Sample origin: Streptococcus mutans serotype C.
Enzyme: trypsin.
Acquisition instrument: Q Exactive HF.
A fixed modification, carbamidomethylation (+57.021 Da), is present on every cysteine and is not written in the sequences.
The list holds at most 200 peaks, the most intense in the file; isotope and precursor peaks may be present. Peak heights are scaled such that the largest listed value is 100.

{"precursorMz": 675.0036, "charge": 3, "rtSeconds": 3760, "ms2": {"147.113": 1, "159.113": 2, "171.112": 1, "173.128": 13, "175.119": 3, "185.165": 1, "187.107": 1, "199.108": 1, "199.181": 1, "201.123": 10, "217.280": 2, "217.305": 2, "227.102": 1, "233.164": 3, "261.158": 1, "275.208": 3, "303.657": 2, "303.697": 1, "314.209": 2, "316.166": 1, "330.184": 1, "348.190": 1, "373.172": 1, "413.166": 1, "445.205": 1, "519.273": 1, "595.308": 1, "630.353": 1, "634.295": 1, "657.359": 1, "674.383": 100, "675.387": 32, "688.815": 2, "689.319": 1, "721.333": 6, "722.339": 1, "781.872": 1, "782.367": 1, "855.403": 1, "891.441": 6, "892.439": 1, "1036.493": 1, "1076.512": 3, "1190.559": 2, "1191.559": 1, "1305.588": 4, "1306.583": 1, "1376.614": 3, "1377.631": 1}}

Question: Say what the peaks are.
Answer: 147.11 y1 +K; 275.21 y2 +K; 519.27 y4 +ED; 634.30 y5 +D; 721.33 y6 +S; 891.44 y8 +GI; 1076.51 y10 +GQ; 1190.56 y11 +N; 1305.59 y12 +D; 1376.61 y13 +A; 688.82 y13 2+; 781.87 y15 2+ +SV; 855.40 y16 2+ +F; 201.12 b2 +SL; 314.21 b3 +I; 187.11 y3-NH3 2+; 173.13 a2; 171.11 internal-VA; 233.16 internal-IF-CO; 261.16 internal-IF; 348.19 internal-IFS; 373.17 internal-EDK; 689.32 y13 2+ iso1; 722.34 y6 iso1; 782.37 y15 2+ iso1; 892.44 y8 iso1; 1191.56 y11 iso1; 1306.58 y12 iso1

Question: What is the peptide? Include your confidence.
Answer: {"SLIFSVADNGQGISDEDKK": "99%"}

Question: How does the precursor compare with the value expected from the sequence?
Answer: Calculated m/z 675.0041 implies an error of -0.8 ppm.

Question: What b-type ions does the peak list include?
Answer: b2 and b3.

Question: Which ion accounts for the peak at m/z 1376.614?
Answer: The signal at m/z 1376.614 is annotated y13: the last 13 residues (ADNGQGISDEDKK), charge 1+.

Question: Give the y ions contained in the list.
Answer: y1, y2, y4, y5, y6, y8, y10, y11, y12, y13, y15 and y16.